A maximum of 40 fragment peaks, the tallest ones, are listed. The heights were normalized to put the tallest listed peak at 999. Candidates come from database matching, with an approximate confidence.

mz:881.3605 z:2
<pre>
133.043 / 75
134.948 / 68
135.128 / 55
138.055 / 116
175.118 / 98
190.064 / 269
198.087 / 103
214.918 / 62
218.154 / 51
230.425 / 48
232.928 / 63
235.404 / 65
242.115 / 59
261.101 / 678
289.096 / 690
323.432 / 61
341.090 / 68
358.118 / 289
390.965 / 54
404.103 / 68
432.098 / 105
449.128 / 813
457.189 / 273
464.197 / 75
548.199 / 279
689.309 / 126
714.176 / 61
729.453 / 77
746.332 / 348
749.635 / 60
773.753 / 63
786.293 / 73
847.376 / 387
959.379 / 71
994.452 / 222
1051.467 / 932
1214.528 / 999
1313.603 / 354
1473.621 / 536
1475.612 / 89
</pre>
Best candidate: (+57.02)-C(+57.02)AC(+57.02)VYGFTGPQC(+57.02)ER, likely, 70%
Peak annotations:
133.043: imm(C(cam))
175.118: y(1)+
190.064: a(1)+
261.101: a(2)+
289.096: b(2)+
449.128: b(3)+
464.197: y(3)+
548.199: b(4)+
689.309: y(5)+
746.332: y(6)+
847.376: y(7)+
994.452: y(8)+
1051.467: y(9)+
1214.528: y(10)+
1313.603: y(11)+
1473.621: y(12)+

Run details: The sample was taken from Homo sapiens. Recorded for this sample: strain: HEK293T; material: recombinant protein purified from conditioned medium; genotype: wild type; protein: FBN2 N-terminal fragment. enzyme=trypsin. Instrument and fragmentation method: Q Exactive, HCD.